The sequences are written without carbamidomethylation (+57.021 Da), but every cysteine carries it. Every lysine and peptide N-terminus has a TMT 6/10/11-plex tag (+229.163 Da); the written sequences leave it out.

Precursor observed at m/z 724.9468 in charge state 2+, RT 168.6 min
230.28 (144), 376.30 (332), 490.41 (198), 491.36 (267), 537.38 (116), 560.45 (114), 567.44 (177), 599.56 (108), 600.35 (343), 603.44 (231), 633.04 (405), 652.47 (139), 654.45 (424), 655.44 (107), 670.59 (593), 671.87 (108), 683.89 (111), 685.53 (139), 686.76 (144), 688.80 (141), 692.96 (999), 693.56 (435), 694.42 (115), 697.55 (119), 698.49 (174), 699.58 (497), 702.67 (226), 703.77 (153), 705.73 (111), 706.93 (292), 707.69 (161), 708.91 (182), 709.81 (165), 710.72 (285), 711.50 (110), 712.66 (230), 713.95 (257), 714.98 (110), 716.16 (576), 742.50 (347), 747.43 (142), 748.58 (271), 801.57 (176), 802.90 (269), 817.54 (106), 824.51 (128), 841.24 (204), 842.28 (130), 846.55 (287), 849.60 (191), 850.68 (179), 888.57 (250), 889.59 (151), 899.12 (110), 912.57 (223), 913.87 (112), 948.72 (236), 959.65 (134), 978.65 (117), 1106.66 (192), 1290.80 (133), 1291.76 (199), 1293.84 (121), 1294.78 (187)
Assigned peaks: y(1) +K 376.30, y(2) +N 490.41, y(3) +L 603.44, y(5) +FV 849.60, y(6) +E 978.65, y(7) +Q 1106.66, b(3) +LQE 600.35, b(4) +F 747.43, b(5) +V 846.55, b(6) +L 959.65, p-H2O++ 716.16
Peptide: LQEFVLNK (confidence 99%)
Modifications: only the fixed ones
Monoisotopic mass: 1447.8804 Da
Error: -1.0 ppm
Matched intensity: 19%
Cleavages seen: 7 of 7
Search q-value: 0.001
Protein match: Histone deacetylase 4 (Hdac4, Q6NZM9)
Protein positions: 174-181
Protein's organism: Mus musculus
Stretches of unproven order: none

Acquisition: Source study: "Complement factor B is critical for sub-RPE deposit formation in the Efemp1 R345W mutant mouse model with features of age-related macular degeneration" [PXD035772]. The sample was obtained from Mus musculus. Whole eyes minus lens; reduction, alkylation, ethanol-chloroform precipitation, trypsin digestion, TMT11 labelling, pooled, high-pH reversed-phase fractionation into 12 fractions, SPS-MS3 on Orbitrap Fusion Lumos. Proteins were proteolysed with trypsin. MS instrument: Orbitrap Fusion Lumos | fragmentation: CID. Low-resolution MS/MS; allow 0.5 m/z on fragment masses.